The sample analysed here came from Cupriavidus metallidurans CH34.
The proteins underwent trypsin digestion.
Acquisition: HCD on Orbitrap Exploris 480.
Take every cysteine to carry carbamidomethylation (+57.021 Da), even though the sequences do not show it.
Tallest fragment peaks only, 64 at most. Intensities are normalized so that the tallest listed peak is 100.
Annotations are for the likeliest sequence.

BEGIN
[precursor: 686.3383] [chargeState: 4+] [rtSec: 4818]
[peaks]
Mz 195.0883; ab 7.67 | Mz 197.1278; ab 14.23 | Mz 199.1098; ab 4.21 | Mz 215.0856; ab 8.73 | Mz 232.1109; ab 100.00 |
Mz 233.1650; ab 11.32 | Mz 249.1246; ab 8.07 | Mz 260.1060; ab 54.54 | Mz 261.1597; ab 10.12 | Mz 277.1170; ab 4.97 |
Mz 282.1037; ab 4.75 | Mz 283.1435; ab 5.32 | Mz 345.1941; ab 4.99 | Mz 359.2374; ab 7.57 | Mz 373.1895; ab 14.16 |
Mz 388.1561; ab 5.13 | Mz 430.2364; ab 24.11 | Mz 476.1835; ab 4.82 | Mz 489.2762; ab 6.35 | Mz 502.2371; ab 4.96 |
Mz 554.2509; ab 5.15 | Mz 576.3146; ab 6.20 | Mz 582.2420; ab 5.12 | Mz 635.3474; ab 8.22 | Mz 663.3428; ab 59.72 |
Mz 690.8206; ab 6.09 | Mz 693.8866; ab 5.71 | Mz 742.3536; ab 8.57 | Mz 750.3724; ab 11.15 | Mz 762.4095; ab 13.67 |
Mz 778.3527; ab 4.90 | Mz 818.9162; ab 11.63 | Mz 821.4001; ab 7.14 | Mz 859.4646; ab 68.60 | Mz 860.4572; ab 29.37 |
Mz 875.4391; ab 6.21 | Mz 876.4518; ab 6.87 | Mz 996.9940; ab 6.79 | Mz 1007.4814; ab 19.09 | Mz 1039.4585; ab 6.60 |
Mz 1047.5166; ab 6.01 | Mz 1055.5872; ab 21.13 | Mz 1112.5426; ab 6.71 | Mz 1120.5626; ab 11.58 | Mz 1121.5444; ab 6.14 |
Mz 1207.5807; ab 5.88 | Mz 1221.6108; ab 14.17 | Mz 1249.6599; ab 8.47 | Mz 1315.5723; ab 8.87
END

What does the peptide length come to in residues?
Length: 25 residues.

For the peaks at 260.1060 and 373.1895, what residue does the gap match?
The observed gap, 113.0835, agrees with the residue mass of leucine or isoleucine (L/I), 113.0841.

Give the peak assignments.
489.2762 y(5) | 576.3146 y(6) +S | 663.3428 y(7) +S | 762.4095 y(8) +V | 859.4646 y(9) +P | 430.2364 y(9)++ | 1055.5872 y(11) +PV | 1249.6599 y(13) +GH | 818.9162 y(16)++ +SYH | 875.4391 y(17)++ +I | 996.9940 y(19)++ +NE | 1047.5166 y(20)++ +T | 260.1060 b(2) +CV | 373.1895 b(3) +I | 232.1109 a(2) | 345.1941 a(3) | 195.0883 internal HG | 197.1278 internal PV | 233.1650 internal IF-CO | 249.1246 internal FE-CO | 261.1597 internal IF | 277.1170 internal FE

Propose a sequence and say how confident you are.
CVIFETNEISYHGHPVPVSSGGVTR (firm, 99%)

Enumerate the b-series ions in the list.
b2 and b3.

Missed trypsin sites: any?
None were missed.